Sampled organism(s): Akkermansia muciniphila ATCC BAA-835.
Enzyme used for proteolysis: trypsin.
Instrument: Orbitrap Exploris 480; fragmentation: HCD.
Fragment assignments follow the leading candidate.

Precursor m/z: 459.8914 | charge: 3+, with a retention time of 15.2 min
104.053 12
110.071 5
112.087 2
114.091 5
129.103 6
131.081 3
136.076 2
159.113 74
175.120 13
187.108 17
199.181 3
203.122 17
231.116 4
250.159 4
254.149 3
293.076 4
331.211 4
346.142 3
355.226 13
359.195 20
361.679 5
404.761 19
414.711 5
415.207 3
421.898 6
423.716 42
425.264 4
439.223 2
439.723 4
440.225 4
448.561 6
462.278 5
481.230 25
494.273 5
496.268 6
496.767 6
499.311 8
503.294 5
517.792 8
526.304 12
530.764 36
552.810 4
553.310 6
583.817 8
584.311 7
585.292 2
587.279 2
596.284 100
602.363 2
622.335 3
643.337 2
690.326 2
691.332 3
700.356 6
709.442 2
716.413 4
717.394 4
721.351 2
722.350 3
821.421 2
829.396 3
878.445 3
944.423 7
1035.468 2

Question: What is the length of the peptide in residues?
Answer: The peptide is 12 residues long.

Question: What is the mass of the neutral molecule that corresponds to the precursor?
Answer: The expression (m/z − 1.00728) × 3 evaluates to 1376.652 Da.

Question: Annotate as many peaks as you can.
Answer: y1 +R (175.120); y6++ (359.195); y7++ +E (423.716); y8++ +D (481.230); y9++ +V (530.764); y10++ +M (596.284); b2 +SV (187.108); y5-NH3 (643.337); y6-NH3 (700.356); y7-NH3 (829.396); y7-H2O++ (414.711); y7-NH3++ (415.207); y8-NH3 (944.423); y10-H2O++ (587.279); a2 (159.113); internal VM-CO (203.122); internal VM (231.116); internal MVD (346.142); imm. M (104.053); imm. R-NH3 (112.087)

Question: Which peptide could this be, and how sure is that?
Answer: SVMVDEGPTMRR (0.99)

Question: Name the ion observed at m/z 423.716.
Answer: The ion y7++ gives the peak at m/z 423.716; it corresponds to the last 7 residues (EGPTMRR), charge 2+.

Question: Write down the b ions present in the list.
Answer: b2.

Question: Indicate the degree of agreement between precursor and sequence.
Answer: The calculated m/z comes out at 459.8920, for an error of -1.2 ppm.

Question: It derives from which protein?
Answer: Large ribosomal subunit protein uL22 (rplV, B2UMT4), residues 73 to 84.